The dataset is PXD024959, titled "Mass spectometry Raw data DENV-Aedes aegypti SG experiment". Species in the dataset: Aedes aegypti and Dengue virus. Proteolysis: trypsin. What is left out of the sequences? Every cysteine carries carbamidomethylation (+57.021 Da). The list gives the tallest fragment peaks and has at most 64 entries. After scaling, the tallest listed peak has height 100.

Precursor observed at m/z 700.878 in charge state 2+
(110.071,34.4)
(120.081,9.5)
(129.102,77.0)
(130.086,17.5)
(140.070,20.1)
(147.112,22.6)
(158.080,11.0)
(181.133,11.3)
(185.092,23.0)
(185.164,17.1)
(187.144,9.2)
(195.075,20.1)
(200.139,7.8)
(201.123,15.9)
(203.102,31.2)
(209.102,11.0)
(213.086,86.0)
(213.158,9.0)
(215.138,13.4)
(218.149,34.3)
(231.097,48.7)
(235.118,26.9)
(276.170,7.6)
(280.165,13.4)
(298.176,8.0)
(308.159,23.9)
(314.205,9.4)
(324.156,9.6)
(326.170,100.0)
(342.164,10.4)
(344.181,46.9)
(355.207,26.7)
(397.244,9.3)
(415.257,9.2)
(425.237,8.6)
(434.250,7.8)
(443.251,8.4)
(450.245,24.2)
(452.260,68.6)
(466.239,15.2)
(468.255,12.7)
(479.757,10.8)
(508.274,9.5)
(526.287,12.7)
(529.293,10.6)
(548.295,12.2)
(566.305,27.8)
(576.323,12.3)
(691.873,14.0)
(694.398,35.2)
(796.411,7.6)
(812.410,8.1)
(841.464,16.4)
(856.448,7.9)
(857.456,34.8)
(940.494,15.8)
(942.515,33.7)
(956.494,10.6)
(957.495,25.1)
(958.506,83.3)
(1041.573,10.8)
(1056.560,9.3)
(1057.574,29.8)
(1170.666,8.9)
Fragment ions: no ion series assigned
Peptide call: unassigned
Neutral mass: 1399.741 Da